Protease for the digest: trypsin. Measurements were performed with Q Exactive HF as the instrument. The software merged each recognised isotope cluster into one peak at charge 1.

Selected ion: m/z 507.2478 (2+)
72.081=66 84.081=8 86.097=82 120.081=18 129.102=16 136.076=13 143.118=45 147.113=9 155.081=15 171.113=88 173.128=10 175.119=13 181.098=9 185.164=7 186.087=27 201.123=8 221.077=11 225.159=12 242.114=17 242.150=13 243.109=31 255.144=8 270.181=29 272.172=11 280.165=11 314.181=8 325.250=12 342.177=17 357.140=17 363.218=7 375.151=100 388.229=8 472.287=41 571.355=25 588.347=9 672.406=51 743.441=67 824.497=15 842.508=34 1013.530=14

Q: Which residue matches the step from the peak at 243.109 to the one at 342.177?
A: The residue matching the gap of 99.068 is valine (V), residue mass 99.068.

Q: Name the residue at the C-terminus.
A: The residue is aspartate (D).

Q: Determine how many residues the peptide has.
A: It has 11 residues.

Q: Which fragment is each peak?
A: imm V 72.081 | b2+ 186.087 | y2+ 221.077 | internal PGS 242.114 | b3+ 243.109 | a4+ 314.181 | b4+ 342.177 | y4-H2O+ 357.140 | y4+ 375.151

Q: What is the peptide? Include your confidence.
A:
1. NAGVPTVPGSD [99%]

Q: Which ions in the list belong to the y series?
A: y2 and y4.

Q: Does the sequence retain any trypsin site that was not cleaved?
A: Missed cleavages: none.

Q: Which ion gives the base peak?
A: m/z 375.151, ion y4+, the last 4 residues (PGSD), charge 1+.

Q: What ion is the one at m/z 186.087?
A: Peak at m/z 186.087, assigned b2+: the first 2 residues (NA), charge 1+.